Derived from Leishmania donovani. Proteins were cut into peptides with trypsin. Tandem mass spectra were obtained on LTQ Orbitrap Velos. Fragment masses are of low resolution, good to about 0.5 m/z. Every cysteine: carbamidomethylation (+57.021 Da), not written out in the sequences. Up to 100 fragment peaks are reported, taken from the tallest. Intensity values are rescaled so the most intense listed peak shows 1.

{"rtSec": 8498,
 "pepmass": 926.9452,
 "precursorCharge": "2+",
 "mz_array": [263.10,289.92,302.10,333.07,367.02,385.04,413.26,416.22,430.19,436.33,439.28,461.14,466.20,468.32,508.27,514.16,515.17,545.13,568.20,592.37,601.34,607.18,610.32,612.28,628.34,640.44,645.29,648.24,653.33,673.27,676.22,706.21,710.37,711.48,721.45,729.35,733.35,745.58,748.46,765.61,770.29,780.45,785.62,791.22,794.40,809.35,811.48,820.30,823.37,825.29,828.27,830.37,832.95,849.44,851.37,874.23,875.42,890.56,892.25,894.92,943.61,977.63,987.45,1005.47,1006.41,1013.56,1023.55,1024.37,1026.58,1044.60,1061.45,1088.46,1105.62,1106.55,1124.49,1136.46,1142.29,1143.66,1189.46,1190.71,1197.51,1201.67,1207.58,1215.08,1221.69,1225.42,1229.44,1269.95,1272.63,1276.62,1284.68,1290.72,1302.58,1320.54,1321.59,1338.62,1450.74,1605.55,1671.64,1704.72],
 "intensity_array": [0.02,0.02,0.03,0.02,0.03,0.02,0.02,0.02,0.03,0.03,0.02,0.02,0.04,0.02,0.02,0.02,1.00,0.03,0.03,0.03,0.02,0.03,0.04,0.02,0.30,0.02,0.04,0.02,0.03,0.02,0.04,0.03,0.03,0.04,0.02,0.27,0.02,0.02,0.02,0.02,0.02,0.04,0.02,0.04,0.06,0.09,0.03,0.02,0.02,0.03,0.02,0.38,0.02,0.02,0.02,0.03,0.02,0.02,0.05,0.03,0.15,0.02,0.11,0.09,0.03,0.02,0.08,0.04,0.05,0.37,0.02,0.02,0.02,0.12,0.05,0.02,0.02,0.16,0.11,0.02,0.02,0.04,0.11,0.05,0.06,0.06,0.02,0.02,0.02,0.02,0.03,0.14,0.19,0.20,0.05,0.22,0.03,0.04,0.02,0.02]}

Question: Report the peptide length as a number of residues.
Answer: 16 residues long.

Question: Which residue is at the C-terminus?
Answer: R, arginine.

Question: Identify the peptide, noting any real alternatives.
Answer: {"EDSACFVTLTTLPQDR": "very strong"}

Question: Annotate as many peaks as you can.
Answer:
515.17 → y4
628.34 → y5
729.35 → y6
830.37 → y7
943.61 → y8
1044.60 → y9
1143.66 → y10
1290.72 → y11
1450.74 → y12
710.37 → b6
809.35 → b7
1023.55 → b9
1124.49 → b10
1225.42 → b11
1338.62 → b12
610.32 → y5-H2O
1026.58 → y9-H2O
545.13 → b5-H2O
791.22 → b7-H2O
1005.47 → b9-H2O
1106.55 → b10-H2O
1207.58 → b11-H2O
1320.54 → b12-H2O
1197.51 → a11
1006.41 → b9-H2O isotope
1024.37 → b9 isotope
1321.59 → b12-H2O isotope

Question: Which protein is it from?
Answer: AMMECR1, putative (CGC20_33645, A0A3Q8IJ16), residues 35 to 50.

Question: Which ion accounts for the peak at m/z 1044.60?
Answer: For m/z 1044.60, the assignment is y9: the last 9 residues (TLTTLPQDR), charge 1+.